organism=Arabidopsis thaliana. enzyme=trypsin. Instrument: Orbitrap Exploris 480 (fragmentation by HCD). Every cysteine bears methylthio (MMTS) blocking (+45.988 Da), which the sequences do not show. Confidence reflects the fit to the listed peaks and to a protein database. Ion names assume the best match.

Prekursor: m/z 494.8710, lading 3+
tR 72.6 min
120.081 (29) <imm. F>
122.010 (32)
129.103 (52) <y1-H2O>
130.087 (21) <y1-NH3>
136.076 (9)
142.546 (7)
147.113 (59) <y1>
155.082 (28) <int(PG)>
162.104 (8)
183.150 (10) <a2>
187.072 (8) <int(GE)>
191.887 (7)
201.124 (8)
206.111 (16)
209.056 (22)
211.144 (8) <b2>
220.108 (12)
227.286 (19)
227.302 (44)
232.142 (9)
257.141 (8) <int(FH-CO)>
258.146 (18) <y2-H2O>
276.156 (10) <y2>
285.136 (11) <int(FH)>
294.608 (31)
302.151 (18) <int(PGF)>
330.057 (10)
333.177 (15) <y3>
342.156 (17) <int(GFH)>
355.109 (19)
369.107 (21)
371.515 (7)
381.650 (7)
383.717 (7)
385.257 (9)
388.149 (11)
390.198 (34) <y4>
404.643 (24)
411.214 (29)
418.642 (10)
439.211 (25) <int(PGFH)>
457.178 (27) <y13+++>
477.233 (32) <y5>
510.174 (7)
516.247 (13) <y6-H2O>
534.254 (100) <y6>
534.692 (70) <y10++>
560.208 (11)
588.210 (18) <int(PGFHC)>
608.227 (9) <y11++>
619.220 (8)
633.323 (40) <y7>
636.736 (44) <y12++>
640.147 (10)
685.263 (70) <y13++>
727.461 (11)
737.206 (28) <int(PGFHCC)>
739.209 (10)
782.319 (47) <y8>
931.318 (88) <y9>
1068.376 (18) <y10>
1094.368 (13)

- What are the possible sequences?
  LPGFHCCVGSGGEK
ID confidence: 99%